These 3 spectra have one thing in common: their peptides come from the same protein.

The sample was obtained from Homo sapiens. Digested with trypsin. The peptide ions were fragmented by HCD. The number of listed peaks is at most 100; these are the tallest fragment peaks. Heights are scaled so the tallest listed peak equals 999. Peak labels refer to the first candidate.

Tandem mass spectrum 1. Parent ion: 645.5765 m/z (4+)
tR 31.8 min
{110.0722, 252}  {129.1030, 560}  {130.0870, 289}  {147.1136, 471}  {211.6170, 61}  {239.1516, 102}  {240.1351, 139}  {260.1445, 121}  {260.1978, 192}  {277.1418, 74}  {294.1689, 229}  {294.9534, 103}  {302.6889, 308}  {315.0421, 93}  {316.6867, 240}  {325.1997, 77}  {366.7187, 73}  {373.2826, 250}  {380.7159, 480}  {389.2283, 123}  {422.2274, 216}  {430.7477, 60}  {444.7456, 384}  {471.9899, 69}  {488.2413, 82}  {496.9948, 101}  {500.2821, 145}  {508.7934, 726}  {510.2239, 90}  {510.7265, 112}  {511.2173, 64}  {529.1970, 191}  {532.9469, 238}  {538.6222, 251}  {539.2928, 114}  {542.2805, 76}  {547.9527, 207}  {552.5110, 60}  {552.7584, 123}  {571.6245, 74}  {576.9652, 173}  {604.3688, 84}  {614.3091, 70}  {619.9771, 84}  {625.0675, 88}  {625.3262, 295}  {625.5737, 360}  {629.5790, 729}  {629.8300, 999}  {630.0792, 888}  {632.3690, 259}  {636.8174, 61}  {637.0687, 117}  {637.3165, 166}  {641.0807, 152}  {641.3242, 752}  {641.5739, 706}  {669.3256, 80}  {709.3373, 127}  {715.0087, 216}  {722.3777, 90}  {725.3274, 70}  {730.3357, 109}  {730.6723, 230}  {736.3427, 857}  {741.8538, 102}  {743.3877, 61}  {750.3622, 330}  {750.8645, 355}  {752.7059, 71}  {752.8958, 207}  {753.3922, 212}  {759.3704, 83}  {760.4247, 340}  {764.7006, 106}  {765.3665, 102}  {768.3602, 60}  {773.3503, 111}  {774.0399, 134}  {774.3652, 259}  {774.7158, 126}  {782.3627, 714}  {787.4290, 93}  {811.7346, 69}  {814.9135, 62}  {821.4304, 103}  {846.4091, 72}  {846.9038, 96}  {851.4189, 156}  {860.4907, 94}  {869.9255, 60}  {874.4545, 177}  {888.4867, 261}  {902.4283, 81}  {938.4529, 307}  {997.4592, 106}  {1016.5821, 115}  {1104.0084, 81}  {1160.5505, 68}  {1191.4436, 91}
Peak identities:
147.1136 y1 +K
260.1978 y2 +L
373.2826 y3 +L
722.3777 y6 +M(ox)SD
851.4189 y7 +E
938.4529 y8 +S
782.3627 y13(2+)
846.4091 y14(2+) +K
294.1689 b2 +HR
422.2274 b3 +Q
211.6170 b3(2+)
260.1445 b4(2+) +P
632.3690 b5 +L
316.6867 b5(2+)
760.4247 b6 +Q
380.7159 b6(2+)
888.4867 b7 +Q
444.7456 b7(2+)
1016.5821 b8 +K
508.7934 b8(2+)
752.8958 b12(2+)
821.4304 b13(2+) +H
547.9527 b13(3+)
576.9652 b14(3+) +S
619.9771 b15(3+) +E
1104.0084 b18(2+) +M(ox)SD
736.3427 b18(3+)
1160.5505 b19(2+) +L
774.0399 b19(3+)
811.7346 b20(3+) +L
129.1030 y1-H2O
130.0870 y1-NH3
874.4545 y8-CH4SO
725.3274 y12-NH3(2+)
750.3622 y13-CH4SO(2+)
773.3503 y13-H2O(2+)
277.1418 b2-NH3
500.2821 b8-NH3(2+)
604.3688 a5
860.4907 a7
629.5790 prec-CH4SO(4+)
641.0807 prec-H2O(4+)
641.3242 prec-NH3(4+)
110.0722 imm H
629.8300 prec-CH4SO(4+) iso1
630.0792 prec-CH4SO(4+) iso2
641.5739 prec-NH3(4+) iso1
750.8645 y13-CH4SO(2+) iso1
753.3922 b12(2+) iso1
846.9038 y14(2+) iso1
Peptide call: HRQPLQQKPYNNHSEM(ox)SDLLK
Certainty: 0.99
Could also be: -

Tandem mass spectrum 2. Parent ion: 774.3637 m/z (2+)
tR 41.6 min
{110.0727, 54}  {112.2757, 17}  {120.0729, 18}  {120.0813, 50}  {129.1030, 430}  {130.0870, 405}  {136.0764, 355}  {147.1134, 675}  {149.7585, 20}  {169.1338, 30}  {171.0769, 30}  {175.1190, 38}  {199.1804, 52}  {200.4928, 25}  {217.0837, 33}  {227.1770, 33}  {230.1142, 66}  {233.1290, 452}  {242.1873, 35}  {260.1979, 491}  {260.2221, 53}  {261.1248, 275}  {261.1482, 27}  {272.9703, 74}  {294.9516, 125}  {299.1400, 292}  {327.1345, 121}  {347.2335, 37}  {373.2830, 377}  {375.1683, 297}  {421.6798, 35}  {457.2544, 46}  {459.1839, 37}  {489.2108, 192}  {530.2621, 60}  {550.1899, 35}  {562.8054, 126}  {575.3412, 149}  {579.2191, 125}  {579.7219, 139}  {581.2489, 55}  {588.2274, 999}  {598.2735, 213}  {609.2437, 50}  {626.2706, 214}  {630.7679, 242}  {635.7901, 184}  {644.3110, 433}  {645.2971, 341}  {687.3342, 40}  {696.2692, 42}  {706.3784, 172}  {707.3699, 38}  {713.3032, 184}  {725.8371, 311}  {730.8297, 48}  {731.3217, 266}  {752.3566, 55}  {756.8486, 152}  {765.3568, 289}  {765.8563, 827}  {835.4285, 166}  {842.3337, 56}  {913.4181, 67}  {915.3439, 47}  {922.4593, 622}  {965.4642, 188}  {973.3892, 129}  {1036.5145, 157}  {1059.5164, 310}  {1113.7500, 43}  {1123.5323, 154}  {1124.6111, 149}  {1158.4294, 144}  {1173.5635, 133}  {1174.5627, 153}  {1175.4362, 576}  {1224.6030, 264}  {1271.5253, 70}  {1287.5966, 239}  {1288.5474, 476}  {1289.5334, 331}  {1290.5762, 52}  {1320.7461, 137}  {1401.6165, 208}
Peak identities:
147.1134 y1 +K
260.1979 y2 +L
373.2830 y3 +L
575.3412 y5 +SD
706.3784 y6 +M
835.4285 y7 +E
922.4593 y8 +S
1059.5164 y9 +H
530.2621 y9(2+)
1173.5635 y10 +N
1287.5966 y11 +N
644.3110 y11(2+)
725.8371 y12(2+) +Y
261.1248 b2 +PY
375.1683 b3 +N
489.2108 b4 +N
626.2706 b5 +H
713.3032 b6 +S
421.6798 b7(2+) +E
973.3892 b8 +M
1175.4362 b10 +SD
588.2274 b10(2+)
1401.6165 b12 +LL
129.1030 y1-H2O
130.0870 y1-NH3
242.1873 y2-H2O
635.7901 y11-NH3(2+)
609.2437 b5-NH3
1158.4294 b10-NH3
579.2191 b10-H2O(2+)
233.1290 a2
598.2735 a5
765.3568 prec-H2O(2+)
765.8563 prec-NH3(2+)
199.1804 LL-CO internal
217.0837 SE internal
227.1770 LL internal
110.0727 imm H
136.0764 imm Y
579.7219 b10-H2O(2+) iso1
1174.5627 y10 iso1
Peptide call: PYNNHSEMSDLLK
Certainty: 0.99
Could also be: -

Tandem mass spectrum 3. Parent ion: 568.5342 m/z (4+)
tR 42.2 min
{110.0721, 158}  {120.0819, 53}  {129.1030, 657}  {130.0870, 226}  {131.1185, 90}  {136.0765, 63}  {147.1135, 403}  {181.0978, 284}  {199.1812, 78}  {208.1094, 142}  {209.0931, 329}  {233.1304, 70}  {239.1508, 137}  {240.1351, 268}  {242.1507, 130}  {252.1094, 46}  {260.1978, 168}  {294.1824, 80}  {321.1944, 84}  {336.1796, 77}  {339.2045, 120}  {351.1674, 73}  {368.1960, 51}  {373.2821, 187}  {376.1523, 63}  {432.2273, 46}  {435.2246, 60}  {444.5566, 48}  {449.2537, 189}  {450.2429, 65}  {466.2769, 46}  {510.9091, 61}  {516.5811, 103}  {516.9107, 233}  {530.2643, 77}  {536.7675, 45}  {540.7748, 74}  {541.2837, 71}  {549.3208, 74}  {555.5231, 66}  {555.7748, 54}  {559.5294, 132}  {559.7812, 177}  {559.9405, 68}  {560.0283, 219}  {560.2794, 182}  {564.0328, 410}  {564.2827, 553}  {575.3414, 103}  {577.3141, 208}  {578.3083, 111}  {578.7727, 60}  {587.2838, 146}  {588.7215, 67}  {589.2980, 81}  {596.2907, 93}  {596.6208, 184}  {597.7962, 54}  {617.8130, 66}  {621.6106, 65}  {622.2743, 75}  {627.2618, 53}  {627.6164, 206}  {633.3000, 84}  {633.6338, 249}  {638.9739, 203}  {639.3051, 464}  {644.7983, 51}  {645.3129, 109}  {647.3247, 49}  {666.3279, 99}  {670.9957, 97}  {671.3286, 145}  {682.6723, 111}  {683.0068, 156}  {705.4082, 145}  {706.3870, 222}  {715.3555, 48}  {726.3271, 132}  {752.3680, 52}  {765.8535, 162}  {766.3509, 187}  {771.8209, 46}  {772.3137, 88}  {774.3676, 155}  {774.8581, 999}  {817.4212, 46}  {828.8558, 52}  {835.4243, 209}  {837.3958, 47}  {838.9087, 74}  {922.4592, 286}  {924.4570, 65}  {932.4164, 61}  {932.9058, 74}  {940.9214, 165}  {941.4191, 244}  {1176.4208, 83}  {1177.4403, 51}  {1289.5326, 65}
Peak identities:
147.1135 y1 +K
260.1978 y2 +L
373.2821 y3 +L
575.3414 y5 +SD
706.3870 y6 +M
835.4243 y7 +E
922.4592 y8 +S
530.2643 y9(2+) +H
587.2838 y10(2+) +N
644.7983 y11(2+) +N(deam)
726.3271 y12(2+) +Y
774.8581 y13(2+) +P
516.9107 y13(3+)
838.9087 y14(2+) +K
682.6723 y17(3+) +LQQ
339.2045 b3 +QPL
129.1030 y1-H2O
130.0870 y1-NH3
817.4212 y7-H2O
578.7727 y10-NH3(2+)
765.8535 y13-H2O(2+)
766.3509 y13-NH3(2+)
208.1094 b2-H2O
209.0931 b2-NH3
321.1944 b3-H2O
449.2537 b4-H2O
577.3141 b5-H2O
705.4082 b6-H2O
540.7748 b9-H2O(2+)
597.7962 b10-H2O(2+)
666.3279 b11-H2O(2+)
774.3676 b13-H2O(2+)
940.9214 b16-H2O(2+)
941.4191 b16-NH3(2+)
564.0328 prec-H2O(4+)
564.2827 prec-NH3(4+)
242.1507 LQ internal
252.1094 NH internal
376.1523 PYN(deam) internal
110.0721 imm H
136.0765 imm Y
683.0068 y17(3+) iso1
Peptide call: QPLQQKPYN(deam)NHSEMSDLLK
Certainty: 0.90
Could also be: QPLQQKPYNN(deam)HSEMSDLLK (0.10)

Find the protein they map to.
m7GpppN-mRNA hydrolase (DCP2, Q8IU60).

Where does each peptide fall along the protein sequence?
HRQPLQQKPYNNHSEMSDLLK (292-312), QPLQQKPYNNHSEMSDLLK (294-312), PYNNHSEMSDLLK (300-312).

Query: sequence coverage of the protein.
Out of 420 residues, 21; that is 5%.